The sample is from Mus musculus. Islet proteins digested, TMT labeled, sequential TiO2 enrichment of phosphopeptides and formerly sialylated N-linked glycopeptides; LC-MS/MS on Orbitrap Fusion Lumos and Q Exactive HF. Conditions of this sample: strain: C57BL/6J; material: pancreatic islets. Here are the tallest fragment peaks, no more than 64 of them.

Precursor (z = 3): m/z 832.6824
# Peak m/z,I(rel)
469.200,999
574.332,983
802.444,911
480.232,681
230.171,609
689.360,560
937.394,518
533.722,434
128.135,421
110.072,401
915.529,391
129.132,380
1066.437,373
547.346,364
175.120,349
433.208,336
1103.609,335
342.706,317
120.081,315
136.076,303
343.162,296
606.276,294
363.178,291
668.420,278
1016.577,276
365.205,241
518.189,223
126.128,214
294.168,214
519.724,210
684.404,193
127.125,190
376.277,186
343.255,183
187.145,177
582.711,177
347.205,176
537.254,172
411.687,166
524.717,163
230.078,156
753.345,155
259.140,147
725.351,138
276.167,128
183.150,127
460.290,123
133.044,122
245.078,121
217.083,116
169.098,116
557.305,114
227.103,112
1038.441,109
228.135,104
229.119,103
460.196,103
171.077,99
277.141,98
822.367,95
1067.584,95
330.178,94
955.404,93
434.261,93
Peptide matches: {"RHADGS(ph)FS(ph)DEMSTILDNLATR": "98%"}
Mods: phosphorylation on S6 and phosphorylation on S8; Chemical formula: C96H156N30O42P2S; Source protein: Pro-glucagon (Gcg, P55095); Residues: 145-165; Observed mass: 2495.025 Da
Marked peaks:
mz,ion
110.072,immonium H
120.081,immonium F
175.120,y1
217.083,int DE-CO
228.135,int NL
229.119,int LD
230.078,int DN
245.078,int DE
259.140,y2-NH3
276.167,y2
277.141,b2-NH3
294.168,b2
330.178,y3-NH3
343.162,int LDN
347.205,y3
365.205,b3
433.208,int MSTI
460.290,y4
480.232,b4
518.189,b9-H3PO4(2+)
537.254,b5
557.305,y5-NH3
574.332,y5
582.711,b10-H3PO4(2+)
606.276,b6-H3PO4
689.360,y6
753.345,b7-H3PO4
802.444,y7
915.529,y8
1016.577,y9
1103.609,y10